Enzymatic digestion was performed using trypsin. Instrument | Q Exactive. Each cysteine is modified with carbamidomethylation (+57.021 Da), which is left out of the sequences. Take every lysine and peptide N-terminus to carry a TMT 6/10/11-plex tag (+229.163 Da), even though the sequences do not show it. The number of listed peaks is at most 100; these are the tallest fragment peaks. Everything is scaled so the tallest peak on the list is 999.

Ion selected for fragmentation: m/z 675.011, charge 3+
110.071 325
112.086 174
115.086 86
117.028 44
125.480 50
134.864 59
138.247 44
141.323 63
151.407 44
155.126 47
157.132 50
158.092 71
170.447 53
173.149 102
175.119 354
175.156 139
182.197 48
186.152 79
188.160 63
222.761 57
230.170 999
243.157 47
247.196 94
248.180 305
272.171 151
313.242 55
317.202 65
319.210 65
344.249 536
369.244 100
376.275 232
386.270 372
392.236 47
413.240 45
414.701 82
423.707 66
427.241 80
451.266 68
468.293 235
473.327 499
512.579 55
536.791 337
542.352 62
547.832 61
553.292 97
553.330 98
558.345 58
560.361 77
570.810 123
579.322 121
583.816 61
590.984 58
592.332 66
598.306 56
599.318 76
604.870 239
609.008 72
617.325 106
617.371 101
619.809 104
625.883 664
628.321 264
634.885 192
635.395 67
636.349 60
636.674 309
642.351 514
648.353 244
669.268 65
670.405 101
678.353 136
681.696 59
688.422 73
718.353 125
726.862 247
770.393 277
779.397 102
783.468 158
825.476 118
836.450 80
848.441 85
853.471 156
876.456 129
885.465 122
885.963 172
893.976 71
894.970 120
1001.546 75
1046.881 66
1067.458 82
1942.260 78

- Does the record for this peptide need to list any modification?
  Yes, the peptide is modified: phosphorylation on S11.

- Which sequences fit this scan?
  RPSPGEMRDQS[Phospho]PK
Reliability: 99%

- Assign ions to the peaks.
  imm(R-17)	112.09
whole tag	230.17
y1	376.28
b1	386.27
b6^2+	427.24
y2	473.33
y7-98^2+	536.79
b3-17	553.33
b8^2+	570.81
b9-17^2+	619.81
b9^2+	628.32
precursor-98^3+	642.35
y4-98	670.41
y10-98^2+	678.35
b11-98^2+	726.86
y12-98^2+	770.39
a6	825.48
b6-17	836.45
b6	853.47

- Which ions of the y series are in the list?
  y1 and y2.

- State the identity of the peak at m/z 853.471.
  m/z 853.471 is identified as b6, representing the first 6 residues (RPSPGE), charge 1+.

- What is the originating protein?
  Phostensin (PPP1R18, Q6NYC8), residues 123 to 135.

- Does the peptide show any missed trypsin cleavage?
  Yes: after R8 (1 in all).